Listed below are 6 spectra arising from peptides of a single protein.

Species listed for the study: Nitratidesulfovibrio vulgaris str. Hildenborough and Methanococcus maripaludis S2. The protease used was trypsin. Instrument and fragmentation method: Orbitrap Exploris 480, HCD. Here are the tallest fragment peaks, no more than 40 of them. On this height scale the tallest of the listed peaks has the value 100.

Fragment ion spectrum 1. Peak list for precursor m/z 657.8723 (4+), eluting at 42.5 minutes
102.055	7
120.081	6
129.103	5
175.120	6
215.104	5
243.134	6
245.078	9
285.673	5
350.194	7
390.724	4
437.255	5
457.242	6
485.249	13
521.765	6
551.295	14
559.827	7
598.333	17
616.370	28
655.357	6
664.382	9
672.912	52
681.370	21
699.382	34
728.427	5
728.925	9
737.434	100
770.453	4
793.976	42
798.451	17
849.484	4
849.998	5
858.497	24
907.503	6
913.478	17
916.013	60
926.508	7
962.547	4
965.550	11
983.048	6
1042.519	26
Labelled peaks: {"y1": 175.120, "y3": 437.255, "y4": 551.295, "y5": 664.382, "y9": 962.547, "y10++": 559.827, "y11++": 616.370, "y12++": 672.912, "y13++": 737.434, "y14++": 793.976, "y15++": 858.497, "y16++": 916.013, "y17++": 965.550, "b4": 485.249, "b5": 598.333, "b6": 699.382, "b6++": 350.194, "b7": 798.451, "b8": 913.478, "b8++": 457.242, "b9": 1042.519, "b9++": 521.765, "b17++": 926.508, "b18++": 983.048, "y13-H2O++": 728.427, "y13-NH3++": 728.925, "y16-NH3++": 907.503, "b2-NH3++": 120.081, "b6-H2O": 681.370, "b7-H2O++": 390.724, "a7": 770.453, "int. VD": 215.104, "int. EL": 243.134, "int. DE": 245.078, "Imm-E": 102.055}
Ranked matches: {"VRNDLTVDELEIIRAGGLLNYVR": "99%"}

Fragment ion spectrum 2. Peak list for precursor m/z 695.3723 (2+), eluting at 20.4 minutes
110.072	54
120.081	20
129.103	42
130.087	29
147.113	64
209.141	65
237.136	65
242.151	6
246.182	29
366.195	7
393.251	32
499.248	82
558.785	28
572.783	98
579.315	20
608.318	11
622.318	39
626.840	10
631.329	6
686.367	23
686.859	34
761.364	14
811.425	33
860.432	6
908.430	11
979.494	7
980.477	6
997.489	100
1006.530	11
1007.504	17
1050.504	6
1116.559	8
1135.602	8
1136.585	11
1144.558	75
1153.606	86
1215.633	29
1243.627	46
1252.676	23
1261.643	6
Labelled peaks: {"y1": 147.113, "y2": 246.182, "y3": 393.251, "y5": 579.315, "y9": 1006.530, "y10": 1153.606, "y11": 1252.676, "y11++": 626.840, "b2": 237.136, "b7": 811.425, "b9": 997.489, "b9++": 499.248, "b10": 1144.558, "b10++": 572.783, "b11": 1243.627, "b11++": 622.318, "y1-H2O": 129.103, "y1-NH3": 130.087, "y10-H2O": 1135.602, "y10-NH3": 1136.585, "b3-H2O": 366.195, "a2": 209.141, "a10": 1116.559, "a11": 1215.633, "parent-H2O++": 686.367, "parent-NH3++": 686.859, "Imm-H": 110.072, "Imm-F": 120.081}
Ranked matches: {"HVFGRVDADFVK": "99%"}

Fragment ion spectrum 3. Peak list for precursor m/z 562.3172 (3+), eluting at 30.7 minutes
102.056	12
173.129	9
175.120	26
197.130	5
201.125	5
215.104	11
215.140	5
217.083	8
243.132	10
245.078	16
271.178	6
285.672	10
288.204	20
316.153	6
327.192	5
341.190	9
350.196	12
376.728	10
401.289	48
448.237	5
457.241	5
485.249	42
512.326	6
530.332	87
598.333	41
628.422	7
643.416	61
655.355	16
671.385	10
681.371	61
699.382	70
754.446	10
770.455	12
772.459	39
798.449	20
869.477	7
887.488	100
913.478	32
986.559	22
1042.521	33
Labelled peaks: {"y1": 175.120, "y2": 288.204, "y3": 401.289, "y4": 530.332, "y5": 643.416, "y6": 772.459, "y7": 887.488, "y8": 986.559, "b4": 485.249, "b5": 598.333, "b6": 699.382, "b6++": 350.196, "b7": 798.449, "b8": 913.478, "b8++": 457.241, "b9": 1042.521, "y2-NH3": 271.178, "y4-H2O": 512.326, "y6-H2O": 754.446, "y7-H2O": 869.477, "b6-H2O": 681.371, "b6-H2O++": 341.190, "b8-H2O++": 448.237, "a6": 671.385, "a7": 770.455, "int. TV-CO": 173.129, "int. LT-H2O": 197.130, "int. TV": 201.125, "int. VD": 215.104, "int. LT": 215.140, "int. DE-CO": 217.083, "int. DE": 245.078, "int. TVD": 316.153, "Imm-E": 102.056}
Ranked matches: {"VRNDLTVDELEIIR": "99%"}

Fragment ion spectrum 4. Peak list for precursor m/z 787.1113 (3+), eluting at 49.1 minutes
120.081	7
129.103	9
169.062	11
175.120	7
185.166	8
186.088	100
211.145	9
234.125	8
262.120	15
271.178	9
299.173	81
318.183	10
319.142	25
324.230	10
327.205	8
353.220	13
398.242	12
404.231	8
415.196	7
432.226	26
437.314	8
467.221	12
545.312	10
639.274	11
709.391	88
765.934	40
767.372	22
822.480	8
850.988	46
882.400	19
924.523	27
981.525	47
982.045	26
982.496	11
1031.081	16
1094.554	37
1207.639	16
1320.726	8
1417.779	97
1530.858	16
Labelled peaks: {"y1": 175.120, "y5": 639.274, "y6": 767.372, "y7": 882.400, "y9": 1094.554, "y10": 1207.639, "y11": 1320.726, "y12": 1417.779, "y12++": 709.391, "y13": 1530.858, "y13++": 765.934, "y14++": 822.480, "y15++": 850.988, "y16++": 924.523, "y18++": 1031.081, "b2": 186.088, "b3": 299.173, "b4": 398.242, "b2-NH3": 169.062, "a3": 271.178, "int. LP": 211.145, "int. NF-CO": 234.125, "int. NF": 262.120, "int. FGI": 318.183, "int. NFG": 319.142, "int. ILP": 324.230, "int. NLV": 327.205, "int. NFGI": 432.226, "int. ILPL": 437.314, "Imm-F": 120.081}
Ranked matches: {"ANLVNFGILPLILVDKGDYER": "99%"}

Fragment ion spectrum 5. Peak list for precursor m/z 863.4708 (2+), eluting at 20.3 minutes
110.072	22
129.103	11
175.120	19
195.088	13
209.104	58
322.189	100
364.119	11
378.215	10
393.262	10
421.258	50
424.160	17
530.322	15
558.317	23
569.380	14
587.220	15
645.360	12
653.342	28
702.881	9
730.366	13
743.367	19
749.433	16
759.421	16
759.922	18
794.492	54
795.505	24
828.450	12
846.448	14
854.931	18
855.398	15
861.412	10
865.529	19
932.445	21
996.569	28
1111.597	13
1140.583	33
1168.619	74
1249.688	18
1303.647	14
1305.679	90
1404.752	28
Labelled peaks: {"y1": 175.120, "y5": 569.380, "y8": 794.492, "y9": 865.529, "y10": 996.569, "y11": 1111.597, "y12": 1168.619, "y13": 1305.679, "y13++": 653.342, "y14": 1404.752, "y14++": 702.881, "y15++": 759.421, "b2": 209.104, "b3": 322.189, "b4": 421.258, "b5": 558.317, "b7": 730.366, "b8": 861.412, "b9": 932.445, "a4": 393.262, "a5": 530.322, "int. HG": 195.088, "Imm-H": 110.072, "y15++ M+1": 759.922}
Ranked matches: {"AHLVHGDMAPGAPIALR": "99%"}

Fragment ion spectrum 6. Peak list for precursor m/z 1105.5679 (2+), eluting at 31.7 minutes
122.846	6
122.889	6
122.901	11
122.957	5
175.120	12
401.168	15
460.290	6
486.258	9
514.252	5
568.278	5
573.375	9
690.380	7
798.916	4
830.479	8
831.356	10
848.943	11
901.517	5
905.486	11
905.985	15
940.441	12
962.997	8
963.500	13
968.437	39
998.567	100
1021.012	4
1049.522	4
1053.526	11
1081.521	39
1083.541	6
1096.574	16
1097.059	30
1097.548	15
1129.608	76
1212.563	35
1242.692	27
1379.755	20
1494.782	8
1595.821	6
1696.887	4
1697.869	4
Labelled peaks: {"y1": 175.120, "y4": 460.290, "y5": 573.375, "y8": 830.479, "y9": 901.517, "y10": 998.567, "y11": 1129.608, "y12": 1242.692, "y13": 1379.755, "y13++": 690.380, "y14": 1494.782, "y15": 1595.821, "y16": 1696.887, "y16++": 848.943, "y17++": 905.486, "y18++": 962.997, "b4": 401.168, "b5": 514.252, "b9": 968.437, "b10": 1081.521, "b11": 1212.563, "a5": 486.258, "a9": 940.441, "a10": 1053.526, "parent-NH3++": 1097.059, "y17++ M+1": 905.985, "y18++ M+1": 963.500}
Ranked matches: {"LGDDITTDHIMPAGAEITALR": "99%"}

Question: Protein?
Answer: Aconitate hydratase A (DVU_1064, Q72D65, Nitratidesulfovibrio vulgaris).

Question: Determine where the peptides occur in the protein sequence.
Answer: AHLVHGDMAPGAPIALR (12-28), LGDDITTDHIMPAGAEITALR (474-494), HVFGRVDADFVK (503-514), ANLVNFGILPLILVDKGDYER (562-582), VRNDLTVDELEIIR (614-627), VRNDLTVDELEIIRAGGLLNYVR (614-636).

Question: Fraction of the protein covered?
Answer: 15% coverage, from 94 of 642 residues.